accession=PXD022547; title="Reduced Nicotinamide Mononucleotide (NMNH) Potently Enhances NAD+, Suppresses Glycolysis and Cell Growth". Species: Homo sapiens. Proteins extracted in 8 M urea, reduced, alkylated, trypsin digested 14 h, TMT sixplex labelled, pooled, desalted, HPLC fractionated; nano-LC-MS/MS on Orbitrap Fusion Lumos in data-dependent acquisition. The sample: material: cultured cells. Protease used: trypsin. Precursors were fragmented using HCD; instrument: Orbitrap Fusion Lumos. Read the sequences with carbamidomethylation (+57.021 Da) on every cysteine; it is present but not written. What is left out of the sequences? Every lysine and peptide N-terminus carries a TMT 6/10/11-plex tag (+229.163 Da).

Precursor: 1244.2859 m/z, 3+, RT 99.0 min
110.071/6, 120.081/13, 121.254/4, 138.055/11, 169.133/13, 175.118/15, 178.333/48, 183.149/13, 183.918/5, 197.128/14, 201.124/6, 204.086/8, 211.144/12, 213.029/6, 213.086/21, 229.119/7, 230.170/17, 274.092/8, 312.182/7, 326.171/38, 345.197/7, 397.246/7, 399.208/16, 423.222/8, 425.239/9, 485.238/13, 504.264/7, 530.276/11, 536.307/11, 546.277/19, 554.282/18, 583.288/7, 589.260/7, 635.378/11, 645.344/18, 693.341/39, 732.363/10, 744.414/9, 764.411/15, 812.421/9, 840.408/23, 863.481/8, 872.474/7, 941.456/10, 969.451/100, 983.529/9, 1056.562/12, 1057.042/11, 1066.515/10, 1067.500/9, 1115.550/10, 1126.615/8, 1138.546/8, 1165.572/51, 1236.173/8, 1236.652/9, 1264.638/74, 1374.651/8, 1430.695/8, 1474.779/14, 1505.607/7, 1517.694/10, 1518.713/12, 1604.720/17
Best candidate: DGQYFEPVVPLPDLVEVSSGEENEQVVFSHR
Reliability: confident
Monoisotopic mass: 3729.8365 Da
Mass error: -0.2 ppm
Backbone bonds with an ion: 19 of 30
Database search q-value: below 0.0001
Measured neutral mass: 3729.836 Da
Ion assignments:
110.071  H immonium
120.081  F immonium
169.133  internal PV-CO
175.118  y1
183.149  internal PL-CO
197.128  internal PV
201.124  internal DL-CO
211.144  internal PL
213.086  internal PD
229.119  internal DL
230.170  tag ion
312.182  y2
326.171  internal EPV
345.197  b1
399.208  y3
423.222  internal PLPD
425.239  internal EPVV
530.276  b3
536.307  internal PLPDL
546.277  y4
554.282  internal PDLVE
635.378  internal PLPDLV
645.344  y5
693.341  b4
744.414  y6
840.408  b5
872.474  y7
941.456  a6
969.451  b6
1066.515  b7
1115.550  y9
1165.572  b8
1236.652  a9
1264.638  b9
1474.779  b11
1517.694  y13
1604.720  y14